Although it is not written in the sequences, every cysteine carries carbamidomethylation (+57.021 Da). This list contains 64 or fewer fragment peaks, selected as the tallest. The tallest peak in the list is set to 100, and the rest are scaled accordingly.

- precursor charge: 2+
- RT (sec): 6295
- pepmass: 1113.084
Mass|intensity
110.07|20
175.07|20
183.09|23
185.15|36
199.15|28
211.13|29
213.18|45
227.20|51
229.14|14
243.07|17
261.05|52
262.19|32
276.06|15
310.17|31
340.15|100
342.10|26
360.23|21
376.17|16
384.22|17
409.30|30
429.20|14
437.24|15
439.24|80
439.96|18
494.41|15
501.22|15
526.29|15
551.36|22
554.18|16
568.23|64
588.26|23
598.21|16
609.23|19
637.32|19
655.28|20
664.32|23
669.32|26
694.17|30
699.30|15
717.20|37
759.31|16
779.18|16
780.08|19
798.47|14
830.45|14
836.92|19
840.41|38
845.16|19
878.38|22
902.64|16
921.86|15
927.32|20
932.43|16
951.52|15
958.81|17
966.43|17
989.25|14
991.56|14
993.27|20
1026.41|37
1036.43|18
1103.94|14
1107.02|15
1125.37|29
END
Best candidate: (ac)-AILVESGQPVEFDEPLVVIE (prob. 0.90)
Modifications: acetylation on the N-terminus | Calculated monoisotopic mass: 2224.1515 Da | Intensity explained: 36% | Bonds covered: 11 of 19 | Observed mass: 2224.153 Da | Order not fixed by the main ion series: A1-I2, G7-Q8, P9-V10, E11-D13, P15-V17, I19-E20
Matched peaks: a2 199.15; b2 227.20; y2-H2O 243.07; y2 261.05; b3 340.15; y3 360.23; b4 439.24; b5 568.23; b6-H2O 637.32; b6 655.28; y6 669.32; y7 798.47; b8 840.41; b10 1036.43; p-H2O²⁺ 1103.94

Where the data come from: Taxonomy: Salmonella phage SPN3US. Experimental condition: material: cells; medium: M9CA medium with glucose. Proteins were proteolysed with trypsin. Acquisition instrument: Orbitrap Fusion Lumos. Expect fragment mass errors of up to 0.5 m/z.